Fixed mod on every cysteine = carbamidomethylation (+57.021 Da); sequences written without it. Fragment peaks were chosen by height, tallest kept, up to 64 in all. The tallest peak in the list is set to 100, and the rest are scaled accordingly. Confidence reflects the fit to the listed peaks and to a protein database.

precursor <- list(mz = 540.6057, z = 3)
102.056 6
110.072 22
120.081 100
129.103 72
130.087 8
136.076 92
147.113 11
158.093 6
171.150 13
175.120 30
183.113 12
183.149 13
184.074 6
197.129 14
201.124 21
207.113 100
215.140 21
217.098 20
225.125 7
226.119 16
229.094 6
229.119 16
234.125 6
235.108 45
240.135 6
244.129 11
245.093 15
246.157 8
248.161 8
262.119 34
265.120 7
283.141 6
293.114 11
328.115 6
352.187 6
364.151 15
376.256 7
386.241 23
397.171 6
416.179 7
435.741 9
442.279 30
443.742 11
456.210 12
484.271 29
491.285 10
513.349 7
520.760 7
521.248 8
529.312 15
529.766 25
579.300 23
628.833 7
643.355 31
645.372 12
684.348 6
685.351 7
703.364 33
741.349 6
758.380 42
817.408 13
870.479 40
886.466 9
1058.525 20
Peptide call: AYEVVGDKDNSPVAR
Match probability: 0.99
Mods: none | Chemical formula: C69H110N20O25 | Monoisotopic mass: 1618.7951 Da | Precursor error: +0.1 ppm | Backbone bonds with an ion: 11 of 14 | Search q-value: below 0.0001 | From protein: Curved DNA-binding protein (NCU00422, U9W548) | Observed mass: 1618.795 Da | Order not fixed by the main ion series: A1-Y2, G6-D7, P12-V13
Marked peaks:
ion	m/z
imm. E	102.06
imm. Y	136.08
y1-NH3	158.09
y1	175.12
internal-PV	197.13
internal-EV-CO	201.12
a2	207.11
b2-H2O	217.10
internal-EV	229.12
b2	235.11
internal-DK	244.13
y2	246.16
internal-YE-CO	265.12
internal-YE	293.11
b3	364.15
internal-GDKD	416.18
y4	442.28
y8(2+)	443.74
y10-H2O(2+)	520.76
y10-NH3(2+)	521.25
y5	529.31
y10(2+)	529.77
y11(2+)	579.30
y12(2+)	628.83
y6	643.36
y13-H2O(2+)	684.35
y7-NH3	741.35
y7	758.38
y10	1058.53

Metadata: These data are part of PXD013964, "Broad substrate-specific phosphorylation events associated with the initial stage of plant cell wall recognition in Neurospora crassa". Origin (species): Neurospora crassa. Conditions of this sample: strain: FGSC 2489; genotype: wild type; medium: Vogel's salts, pre-grown on 2% sucrose; treatment: D-xylose; dose: 2 mM; time: 2 minute. The digestion used trypsin. The mass spectrometer used for acquisition was Q Exactive.